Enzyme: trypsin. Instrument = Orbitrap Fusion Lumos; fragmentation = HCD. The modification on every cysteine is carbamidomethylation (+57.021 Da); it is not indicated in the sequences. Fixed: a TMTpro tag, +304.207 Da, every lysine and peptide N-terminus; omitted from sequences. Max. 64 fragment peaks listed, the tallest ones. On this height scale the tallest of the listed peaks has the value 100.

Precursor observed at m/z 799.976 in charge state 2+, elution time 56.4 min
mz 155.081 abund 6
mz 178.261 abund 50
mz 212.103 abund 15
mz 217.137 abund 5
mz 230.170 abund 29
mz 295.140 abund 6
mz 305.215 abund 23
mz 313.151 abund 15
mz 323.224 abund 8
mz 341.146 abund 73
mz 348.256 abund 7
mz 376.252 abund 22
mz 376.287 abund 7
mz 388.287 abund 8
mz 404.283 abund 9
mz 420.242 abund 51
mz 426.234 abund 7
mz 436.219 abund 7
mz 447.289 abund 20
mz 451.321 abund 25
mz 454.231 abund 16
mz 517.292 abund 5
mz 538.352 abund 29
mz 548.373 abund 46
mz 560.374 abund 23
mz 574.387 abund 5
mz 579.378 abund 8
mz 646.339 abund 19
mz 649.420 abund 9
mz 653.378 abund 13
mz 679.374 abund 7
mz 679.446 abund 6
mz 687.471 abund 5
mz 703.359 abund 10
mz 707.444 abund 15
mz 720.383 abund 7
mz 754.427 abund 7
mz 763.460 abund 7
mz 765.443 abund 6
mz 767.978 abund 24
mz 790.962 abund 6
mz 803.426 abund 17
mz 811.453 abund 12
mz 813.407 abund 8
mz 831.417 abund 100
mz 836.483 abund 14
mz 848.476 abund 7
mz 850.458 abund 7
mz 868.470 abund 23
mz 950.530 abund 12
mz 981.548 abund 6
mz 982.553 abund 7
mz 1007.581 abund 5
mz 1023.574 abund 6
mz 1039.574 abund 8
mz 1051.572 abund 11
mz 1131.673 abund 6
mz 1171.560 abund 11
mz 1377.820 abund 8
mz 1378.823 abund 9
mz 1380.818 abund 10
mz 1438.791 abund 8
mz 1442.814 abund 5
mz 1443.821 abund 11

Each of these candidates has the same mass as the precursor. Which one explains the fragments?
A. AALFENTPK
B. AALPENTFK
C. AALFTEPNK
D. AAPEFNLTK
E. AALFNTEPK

It's A: AALFENTPK. Matched b and y ions per candidate: 12 for A, 5 for B, 6 for C, 3 for D and 8 for E.

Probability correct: 99%
Peak labels:
* 548.373 = y2
* 451.321 = y1
* 560.374 = b3
* 305.215 = intact tag
* 376.252 = b1
* 447.289 = b2
* 313.151 = int(NTP)
* 707.444 = b4
* 836.483 = b5
* 950.530 = b6
* 1051.572 = b7
* 649.420 = y3
* 1039.574 = y6
* 348.256 = a1
* 763.460 = y4
* 679.446 = a4
* 295.140 = int(NTP-18)
* 1023.574 = a7
* 790.962 = p-18^2+
Apparently also in the isolation window: DPEGQPGGELMLGGTDSK, charge 3, m/z 799.42; its peaks: b2 517.292, y2 538.352, b3 646.339, y3 653.378, b4 703.359, y4 754.427, y5 811.453, b5 831.417, y6 868.470, b9 1171.560